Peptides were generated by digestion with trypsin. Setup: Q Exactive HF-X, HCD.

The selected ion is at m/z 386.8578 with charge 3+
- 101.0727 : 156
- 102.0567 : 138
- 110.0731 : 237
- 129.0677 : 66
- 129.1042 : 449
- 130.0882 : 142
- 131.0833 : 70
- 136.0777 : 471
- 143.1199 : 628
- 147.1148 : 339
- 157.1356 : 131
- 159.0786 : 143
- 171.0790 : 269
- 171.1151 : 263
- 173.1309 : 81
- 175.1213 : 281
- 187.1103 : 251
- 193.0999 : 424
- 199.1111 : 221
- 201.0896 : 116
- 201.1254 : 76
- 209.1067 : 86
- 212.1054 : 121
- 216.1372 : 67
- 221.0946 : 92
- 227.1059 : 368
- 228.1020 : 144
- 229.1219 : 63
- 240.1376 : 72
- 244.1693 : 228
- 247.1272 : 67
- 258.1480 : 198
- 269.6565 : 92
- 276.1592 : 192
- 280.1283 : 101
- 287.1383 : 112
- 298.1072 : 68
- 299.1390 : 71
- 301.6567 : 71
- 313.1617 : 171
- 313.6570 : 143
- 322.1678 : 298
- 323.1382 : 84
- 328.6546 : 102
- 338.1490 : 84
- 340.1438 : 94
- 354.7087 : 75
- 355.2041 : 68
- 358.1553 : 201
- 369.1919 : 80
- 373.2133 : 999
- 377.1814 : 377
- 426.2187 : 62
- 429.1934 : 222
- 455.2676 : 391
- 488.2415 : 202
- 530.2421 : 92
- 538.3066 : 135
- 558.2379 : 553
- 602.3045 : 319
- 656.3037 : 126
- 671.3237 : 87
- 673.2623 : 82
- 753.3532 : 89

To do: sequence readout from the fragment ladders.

For the precursor at m/z 386.8578 in charge state 3+, the neutral mass is 1157.552 Da.

The y-ion series, read from the C-terminus, with a start of 19.018 (water plus a proton):
y1 147.1148: +128.0970 = K
y2 276.1592: +129.0444 = E
y3 373.2133: +97.0541 = P
y4 488.2415: +115.0282 = D
Subtracting the last y ion from MH+: 670.32 = a gap (residues unknown)

b ions in order from the N-terminus, measured from a proton (1.007):
b2 221.0946: +220.0873 = a gap that may be G + Y (this step gives no order)
b3 358.1553: +137.0607 = H
b4 429.1934: +71.0381 = A
b5 558.2379: +129.0445 = E
b6 671.3237: +113.0858 = L/I

That gives {220.0873}HAELDPEK; these steps do not settle the rest. L is written for L/I.

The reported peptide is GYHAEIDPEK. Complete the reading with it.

GY accounts for the 220.0873 gap (calc. 220.085).
Whole peptide: calculated 1157.535 Da, measured 1157.552.

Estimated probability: 99%
Matched peaks:
- 147.11: y1
- 276.16: y2
- 373.21: y3
- 187.11: y3++
- 488.24: y4
- 221.09: b2
- 358.16: b3
- 429.19: b4
- 558.24: b5
- 671.32: b6
- 129.10: y1-H2O
- 130.09: y1-NH3
- 258.15: y2-H2O
- 355.20: y3-H2O
- 340.14: b3-H2O
- 193.10: a2
- 530.24: a5
- 338.15: int HAE
- 102.06: E immonium
- 110.07: H immonium
- 136.08: Y immonium